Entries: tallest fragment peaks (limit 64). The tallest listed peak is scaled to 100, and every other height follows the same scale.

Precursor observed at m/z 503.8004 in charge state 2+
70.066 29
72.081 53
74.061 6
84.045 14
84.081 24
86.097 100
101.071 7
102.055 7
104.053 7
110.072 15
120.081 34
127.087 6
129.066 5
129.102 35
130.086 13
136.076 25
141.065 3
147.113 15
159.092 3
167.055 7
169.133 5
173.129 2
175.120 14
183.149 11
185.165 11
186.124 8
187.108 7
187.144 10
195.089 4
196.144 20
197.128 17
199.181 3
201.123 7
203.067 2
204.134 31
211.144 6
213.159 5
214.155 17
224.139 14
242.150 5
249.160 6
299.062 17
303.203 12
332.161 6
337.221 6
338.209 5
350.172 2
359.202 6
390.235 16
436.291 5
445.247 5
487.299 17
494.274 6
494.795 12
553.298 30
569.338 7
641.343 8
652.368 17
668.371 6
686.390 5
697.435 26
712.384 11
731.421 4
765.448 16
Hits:
1. QLLVYSVGK (0.99)
Precursor error: +0.4 ppm; Matched intensity: 60%; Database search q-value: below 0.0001; Stretches of unproven order: Q1-L2
Ions assigned: 72.081 immonium V; 84.045 immonium Q-NH3; 84.081 immonium K-NH3; 86.097 immonium L/I; 101.071 a1; 129.102 y1-H2O; 130.086 y1-NH3; 136.076 immonium Y; 147.113 y1; 185.165 LV-CO internal; 186.124 y2-H2O; 187.108 y2-NH3; 204.134 y2; 213.159 LV internal; 214.155 a2; 224.139 b2-H2O; 242.150 b2; 303.203 y3; 332.161 VYS-H2O internal; 337.221 b3-H2O; 338.209 b3-NH3; 350.172 VYS internal; 390.235 y4; 436.291 b4-H2O; 494.795 parent-H2O²⁺; 553.298 y5; 652.368 y6; 686.390 b6-H2O; 765.448 y7
Likely co-fragmented peptide: HGLSVFAVPLPSRK, charge 3, m/z 503.30; its peaks: 195.089 b2; 487.299 y4; 494.274 b5; 641.343 b6; 697.435 y6

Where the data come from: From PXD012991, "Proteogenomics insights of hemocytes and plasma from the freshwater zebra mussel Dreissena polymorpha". Derived from Dreissena polymorpha. Proteolytic enzyme: trypsin. Instrument used: Q Exactive.